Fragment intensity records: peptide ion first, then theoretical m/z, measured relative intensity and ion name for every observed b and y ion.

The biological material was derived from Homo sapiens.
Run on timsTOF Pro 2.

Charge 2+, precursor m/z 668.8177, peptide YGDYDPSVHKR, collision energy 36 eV
303.214 [0.63] y2
336.119 [0.72] b3
440.273 [1.00] y3
499.182 [0.17] b4
614.209 [0.39] b5
711.262 [0.46] b6
723.426 [0.42] y6
838.453 [0.32] y7
1034.421 [0.44] b9
1116.543 [0.29] y9

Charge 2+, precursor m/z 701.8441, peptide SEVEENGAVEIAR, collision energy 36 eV
246.156 [0.86] y2
316.150 [0.43] b3
359.240 [0.72] y3
445.193 [1.00] b4
488.283 [0.73] y4
574.235 [0.63] b5
587.351 [0.57] y5
658.388 [0.58] y6
688.278 [0.86] b6
715.410 [0.58] y7
829.453 [0.50] y8
958.495 [0.69] y9
1087.538 [0.59] y10
1186.606 [0.34] y11

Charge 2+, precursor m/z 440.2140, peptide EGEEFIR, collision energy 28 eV
288.203 [1.00] y2
435.271 [0.63] y3
445.157 [0.65] b4
564.314 [0.63] y4
693.357 [0.93] y5
705.309 [0.59] b6
750.378 [0.55] y6

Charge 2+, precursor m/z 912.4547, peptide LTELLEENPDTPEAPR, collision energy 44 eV
457.266 [0.69] b4
472.251 [0.65] y4
569.304 [0.73] y5
570.350 [0.72] b5
670.352 [0.19] y6
699.392 [0.51] b6
785.379 [0.24] y7
828.435 [0.32] b7
882.432 [0.80] y8
942.478 [0.71] b8
996.474 [0.45] y9
1125.517 [1.00] y10
1254.560 [0.19] y11
1255.605 [0.63] b11

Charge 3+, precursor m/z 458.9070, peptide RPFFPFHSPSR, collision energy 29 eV
359.204 [0.25] y3
401.230 [0.77] b3
446.236 [0.56] y4
465.243 [0.62] b7++
548.298 [0.64] b4
583.295 [1.00] y5
645.351 [0.42] b5
730.363 [0.23] y6
792.419 [0.58] b6
827.416 [0.52] y7
1218.605 [0.14] y10

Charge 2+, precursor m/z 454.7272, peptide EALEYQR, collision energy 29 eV
201.087 [0.42] b2
303.178 [0.34] y2
466.241 [1.00] y3
595.283 [0.39] y4
708.367 [0.22] y5
779.405 [0.23] y6